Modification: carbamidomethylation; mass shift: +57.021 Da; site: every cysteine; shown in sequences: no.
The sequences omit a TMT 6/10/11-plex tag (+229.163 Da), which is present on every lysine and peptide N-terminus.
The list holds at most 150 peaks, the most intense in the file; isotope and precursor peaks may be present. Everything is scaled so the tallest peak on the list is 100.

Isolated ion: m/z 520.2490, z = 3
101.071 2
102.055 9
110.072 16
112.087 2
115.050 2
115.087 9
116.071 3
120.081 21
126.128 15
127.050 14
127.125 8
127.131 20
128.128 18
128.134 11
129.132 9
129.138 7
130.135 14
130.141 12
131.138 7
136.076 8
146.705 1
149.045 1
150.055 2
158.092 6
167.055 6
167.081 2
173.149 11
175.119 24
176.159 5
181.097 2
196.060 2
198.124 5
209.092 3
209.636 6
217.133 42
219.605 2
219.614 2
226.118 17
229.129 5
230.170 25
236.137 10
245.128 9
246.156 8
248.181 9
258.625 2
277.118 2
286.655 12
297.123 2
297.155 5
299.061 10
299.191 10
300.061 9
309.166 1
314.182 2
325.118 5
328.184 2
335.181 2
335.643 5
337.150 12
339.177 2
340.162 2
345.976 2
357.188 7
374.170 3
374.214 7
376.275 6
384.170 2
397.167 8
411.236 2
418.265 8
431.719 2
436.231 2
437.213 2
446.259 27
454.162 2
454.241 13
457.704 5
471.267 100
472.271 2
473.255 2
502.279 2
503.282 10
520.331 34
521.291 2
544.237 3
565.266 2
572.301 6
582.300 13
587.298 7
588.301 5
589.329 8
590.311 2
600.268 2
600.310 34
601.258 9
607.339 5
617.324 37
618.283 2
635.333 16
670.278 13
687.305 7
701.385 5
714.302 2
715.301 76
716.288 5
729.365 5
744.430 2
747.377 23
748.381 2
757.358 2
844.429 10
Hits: {"S(ph)FGNPFEPQAR": 0.99}
Modified residues: phosphorylation on S1
Chemical formula: C64[13C]4H101N17[15N]O22P
Taxon: Mus musculus
Residues the ladder does not order: none
Labelled peaks:
y1: 175.119
y2: 246.156
y3: 374.214
y4: 471.267
y4 2+: 236.137
y5: 600.310
y6: 747.377
y7: 844.429
b1: 397.167
b2: 544.237
b3: 601.258
b4: 715.301
y1-NH3: 158.092
y2-NH3: 229.129
y3-NH3: 357.188
y4-NH3: 454.241
y5-H2O: 582.300
y6-H2O: 729.365
b2-H3PO4: 446.259
b3-H3PO4: 503.282
b4-H3PO4: 617.324
a4: 687.305
PQ-CO internal: 198.124
PF-CO internal: 217.133
PQ internal: 226.118
PF internal: 245.128
FE internal: 277.118
PQA internal: 297.155
PFE internal: 374.170
immonium Q: 101.071
immonium E: 102.055
immonium R-NH3: 112.087
immonium F: 120.081
cleaved tag: 230.170
reporter ion: 126.128
reporter ion: 127.125
reporter ion: 127.131
reporter ion: 128.128
reporter ion: 128.134
reporter ion: 129.132
reporter ion: 129.138
reporter ion: 130.135
reporter ion: 130.141
reporter ion: 131.138
y4 isotope: 472.271
y6 isotope: 748.381

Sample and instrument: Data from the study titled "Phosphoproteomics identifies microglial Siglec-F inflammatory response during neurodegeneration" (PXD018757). This one is from Mus musculus. Sample details: method: TMT labelled, phosphopeptide enrichment, LC-MS/MS. Peptides were generated by digestion with trypsin. Method used for fragmentation: HCD.